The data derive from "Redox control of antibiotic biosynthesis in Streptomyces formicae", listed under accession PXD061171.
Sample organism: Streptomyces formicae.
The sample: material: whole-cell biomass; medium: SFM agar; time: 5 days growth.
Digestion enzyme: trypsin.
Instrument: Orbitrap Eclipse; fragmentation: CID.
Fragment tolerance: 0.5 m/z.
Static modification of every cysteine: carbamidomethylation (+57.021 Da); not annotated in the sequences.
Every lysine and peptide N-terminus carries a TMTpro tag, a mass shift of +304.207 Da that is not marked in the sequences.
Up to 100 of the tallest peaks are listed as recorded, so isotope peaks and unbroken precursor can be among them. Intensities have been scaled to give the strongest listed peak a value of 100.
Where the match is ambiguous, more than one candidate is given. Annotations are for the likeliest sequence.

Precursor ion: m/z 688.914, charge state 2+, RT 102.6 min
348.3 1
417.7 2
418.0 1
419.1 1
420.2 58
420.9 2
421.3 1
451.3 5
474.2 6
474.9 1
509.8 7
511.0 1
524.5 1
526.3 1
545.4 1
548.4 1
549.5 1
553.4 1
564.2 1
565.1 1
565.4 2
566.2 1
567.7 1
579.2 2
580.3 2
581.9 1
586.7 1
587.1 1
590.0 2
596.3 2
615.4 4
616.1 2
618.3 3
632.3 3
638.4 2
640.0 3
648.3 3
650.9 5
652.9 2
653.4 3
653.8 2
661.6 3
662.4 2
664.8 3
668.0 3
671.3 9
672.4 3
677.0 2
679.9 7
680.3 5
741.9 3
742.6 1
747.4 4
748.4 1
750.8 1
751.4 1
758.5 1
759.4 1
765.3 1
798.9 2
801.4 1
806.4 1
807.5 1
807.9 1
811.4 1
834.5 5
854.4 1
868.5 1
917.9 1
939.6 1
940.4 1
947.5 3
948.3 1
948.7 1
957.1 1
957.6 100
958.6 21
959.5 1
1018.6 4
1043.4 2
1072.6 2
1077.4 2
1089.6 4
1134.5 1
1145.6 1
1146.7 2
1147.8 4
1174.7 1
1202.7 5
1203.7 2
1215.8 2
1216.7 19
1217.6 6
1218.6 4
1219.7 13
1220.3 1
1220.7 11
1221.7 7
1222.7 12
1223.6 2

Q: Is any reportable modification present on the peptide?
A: No, there is none to report.

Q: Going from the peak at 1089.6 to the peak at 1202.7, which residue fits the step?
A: A gap of 113.1 fits leucine or isoleucine (L/I), residue mass 113.1.

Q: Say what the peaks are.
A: y7 = 747.4; y9 = 957.6; b1 = 420.2; b5 = 834.5; b6 = 947.5; b7 = 1018.6; b8 = 1089.6; b9 = 1202.7; p-H2O++ = 679.9; y7 iso1 = 748.4; y9 iso1 = 958.6; b9 iso1 = 1203.7

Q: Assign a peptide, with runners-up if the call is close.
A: DPLGFLAALR (99%)

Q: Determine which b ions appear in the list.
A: b1, b5, b6, b7, b8 and b9.

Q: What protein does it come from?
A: Putative cytochrome P450 (KY5_5349, A0A291QFR4), residues 40 to 49.

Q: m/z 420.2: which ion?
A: The signal at m/z 420.2 corresponds to b1, namely the first residue (D), charge 1+.

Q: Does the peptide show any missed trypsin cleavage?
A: Missed sites: 0.